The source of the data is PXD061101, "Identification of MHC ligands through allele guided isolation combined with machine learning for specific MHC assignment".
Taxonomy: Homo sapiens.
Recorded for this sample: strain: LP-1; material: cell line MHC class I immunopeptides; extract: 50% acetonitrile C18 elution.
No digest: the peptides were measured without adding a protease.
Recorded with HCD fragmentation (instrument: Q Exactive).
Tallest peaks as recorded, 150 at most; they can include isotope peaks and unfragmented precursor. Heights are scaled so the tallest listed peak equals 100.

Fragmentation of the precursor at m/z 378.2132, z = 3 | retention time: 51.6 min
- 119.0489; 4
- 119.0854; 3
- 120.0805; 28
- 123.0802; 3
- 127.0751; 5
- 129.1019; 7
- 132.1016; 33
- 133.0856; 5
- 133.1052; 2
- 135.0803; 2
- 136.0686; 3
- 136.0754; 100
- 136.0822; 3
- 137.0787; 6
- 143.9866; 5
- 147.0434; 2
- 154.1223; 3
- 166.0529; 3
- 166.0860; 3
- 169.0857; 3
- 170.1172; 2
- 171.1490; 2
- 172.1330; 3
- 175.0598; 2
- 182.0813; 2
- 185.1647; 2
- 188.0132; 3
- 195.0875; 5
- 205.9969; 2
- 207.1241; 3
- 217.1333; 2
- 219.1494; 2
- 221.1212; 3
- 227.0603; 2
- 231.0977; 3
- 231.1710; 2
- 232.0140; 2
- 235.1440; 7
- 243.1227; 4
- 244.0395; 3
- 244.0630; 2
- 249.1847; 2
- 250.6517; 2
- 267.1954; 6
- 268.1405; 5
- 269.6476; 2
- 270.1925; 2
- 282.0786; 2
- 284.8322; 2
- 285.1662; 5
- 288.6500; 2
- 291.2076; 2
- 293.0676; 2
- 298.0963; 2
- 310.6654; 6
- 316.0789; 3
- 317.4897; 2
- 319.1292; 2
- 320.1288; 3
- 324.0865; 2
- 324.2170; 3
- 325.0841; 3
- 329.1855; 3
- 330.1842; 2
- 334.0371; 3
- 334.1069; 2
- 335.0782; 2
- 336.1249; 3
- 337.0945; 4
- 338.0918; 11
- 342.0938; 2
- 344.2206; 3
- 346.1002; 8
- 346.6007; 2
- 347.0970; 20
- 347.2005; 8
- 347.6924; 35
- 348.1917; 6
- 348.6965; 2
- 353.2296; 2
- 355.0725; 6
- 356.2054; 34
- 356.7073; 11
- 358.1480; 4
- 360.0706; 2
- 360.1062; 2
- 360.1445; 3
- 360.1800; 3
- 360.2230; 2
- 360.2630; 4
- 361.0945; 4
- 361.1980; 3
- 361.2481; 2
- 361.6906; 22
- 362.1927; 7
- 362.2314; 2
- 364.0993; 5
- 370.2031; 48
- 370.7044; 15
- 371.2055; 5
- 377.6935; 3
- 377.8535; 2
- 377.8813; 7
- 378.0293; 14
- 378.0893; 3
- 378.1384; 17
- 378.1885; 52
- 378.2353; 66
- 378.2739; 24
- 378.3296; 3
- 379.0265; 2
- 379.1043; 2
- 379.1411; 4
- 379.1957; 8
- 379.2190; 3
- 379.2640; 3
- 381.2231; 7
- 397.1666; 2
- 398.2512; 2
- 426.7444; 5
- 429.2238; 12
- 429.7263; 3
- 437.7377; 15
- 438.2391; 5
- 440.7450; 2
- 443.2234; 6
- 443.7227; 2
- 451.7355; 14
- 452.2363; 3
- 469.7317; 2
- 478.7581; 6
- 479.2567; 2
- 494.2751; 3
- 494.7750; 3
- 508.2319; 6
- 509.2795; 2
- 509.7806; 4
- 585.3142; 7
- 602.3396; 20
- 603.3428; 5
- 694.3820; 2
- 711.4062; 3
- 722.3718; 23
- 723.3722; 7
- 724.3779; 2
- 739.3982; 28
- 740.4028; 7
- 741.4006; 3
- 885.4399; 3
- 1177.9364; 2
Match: QRIFGHYVL
Probability correct: 99%
Mass error: -1.0 ppm
Share of listed intensity explained: 41%
Cleavages seen: 6 of 8
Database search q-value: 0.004
Measured neutral mass: 1131.618 Da
Residues the ladder does not order: Q1-R2, F4-G5
What each peak is: 120.08 [Imm-F]; 132.10 [y1]; 133.11 [y1 iso1]; 136.08 [Imm-Y]; 137.08 [Imm-Y iso1]; 195.09 [internal-GH]; 231.17 [y2]; 268.14 [b2-NH3]; 270.19 [internal-RI]; 285.17 [b2]; 358.15 [internal-GHY]; 361.20 [b6-H2O 2+]; 361.69 [b6-NH3 2+]; 362.19 [b6-NH3 2+ iso1]; 370.20 [b6 2+]; 370.70 [b6 2+ iso1]; 371.21 [b6 2+ iso2]; 381.22 [b3-NH3]; 398.25 [b3]; 443.22 [b7-NH3 2+]; 443.72 [b7-NH3 2+ iso1]; 451.74 [b7 2+]; 452.24 [b7 2+ iso1]; 494.28 [y8-NH3 2+]; 494.78 [y8-NH3 2+ iso1]; 585.31 [b5-NH3]; 602.34 [b5]; 603.34 [b5 iso1]; 711.41 [a6]; 722.37 [b6-NH3]; 723.37 [b6-NH3 iso1]; 724.38 [b6-NH3 iso2]; 739.40 [b6]; 740.40 [b6 iso1]; 741.40 [b6 iso2]; 885.44 [b7-NH3]